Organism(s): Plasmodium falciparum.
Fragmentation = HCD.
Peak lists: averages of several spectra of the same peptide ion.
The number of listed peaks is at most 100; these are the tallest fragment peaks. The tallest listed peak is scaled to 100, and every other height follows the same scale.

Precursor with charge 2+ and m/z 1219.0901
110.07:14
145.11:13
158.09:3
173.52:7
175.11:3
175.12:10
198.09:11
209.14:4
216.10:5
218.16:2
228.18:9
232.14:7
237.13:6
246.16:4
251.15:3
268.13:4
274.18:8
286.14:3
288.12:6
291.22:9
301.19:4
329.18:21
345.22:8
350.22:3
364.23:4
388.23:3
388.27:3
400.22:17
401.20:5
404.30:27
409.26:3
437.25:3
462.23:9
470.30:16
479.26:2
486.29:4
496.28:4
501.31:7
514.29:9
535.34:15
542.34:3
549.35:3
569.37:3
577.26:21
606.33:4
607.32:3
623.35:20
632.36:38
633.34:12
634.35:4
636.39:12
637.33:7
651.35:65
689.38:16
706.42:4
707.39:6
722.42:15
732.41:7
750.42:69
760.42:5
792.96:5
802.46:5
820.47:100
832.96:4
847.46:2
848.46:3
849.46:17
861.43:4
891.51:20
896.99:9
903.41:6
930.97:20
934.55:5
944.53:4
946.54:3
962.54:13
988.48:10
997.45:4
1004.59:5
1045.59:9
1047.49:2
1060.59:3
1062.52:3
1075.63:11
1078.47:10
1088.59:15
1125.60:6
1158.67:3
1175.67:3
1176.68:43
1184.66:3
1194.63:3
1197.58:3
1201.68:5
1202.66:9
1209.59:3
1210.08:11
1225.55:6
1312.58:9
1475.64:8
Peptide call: (+144.10)-TTDDK(+144.10)LYSFGC(+57.02)NDMGVLGR
Certainty: 0.99
Theoretical neutral mass: 2436.1657 Da; Order not fixed by the main ion series: T2-D3, G10-C11, N12-D13
Marked peaks: tag ion at 145.11, y1-NH3 at 158.09, y1 at 175.12, a1 at 218.16, y2 at 232.14, b1 at 246.16, y3 at 345.22, b3 at 462.23, y5 at 501.31, int(K(+144.10)LY) at 549.35, b4 at 577.26, y6 at 632.36, int(K(+144.10)LYS) at 636.39, b5 at 849.46, y8 at 861.43, b13++ at 903.41, y15++ at 930.97, a6 at 934.55, b6-H2O at 944.53, b6 at 962.54, y16++ at 988.48, b15++ at 997.45, y10 at 1078.47, b7 at 1125.60, b8-H2O at 1194.63, p-H2O++ at 1210.08, y11 at 1225.55, y12 at 1312.58, y13 at 1475.64